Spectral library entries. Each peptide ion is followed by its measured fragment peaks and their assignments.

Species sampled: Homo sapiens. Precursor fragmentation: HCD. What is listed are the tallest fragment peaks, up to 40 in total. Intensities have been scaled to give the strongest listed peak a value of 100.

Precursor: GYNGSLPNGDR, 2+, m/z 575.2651
558.260	100 <y5>
193.097	35 <a2>
136.075	32 <imm. Y>
815.401	24 <y8>
758.375	21 <y7>
671.344	14 <y6>
175.119	12 <y1>
436.097	11
929.440	11 <y9>
541.235	5 <y5-NH3>
241.091	4
221.091	4 <b2>
816.390	4
394.175	4
934.426	4
974.197	4
557.236	3
294.181	3
279.635	3 <y5++>
749.475	3
1126.901	3
172.071	3 <internal NG>
845.305	3
1049.554	3
212.103	3 <internal PN>
325.372	2
281.088	2
163.302	2
185.396	2
210.240	2
197.143	2
176.876	2
Estimated probability: 99%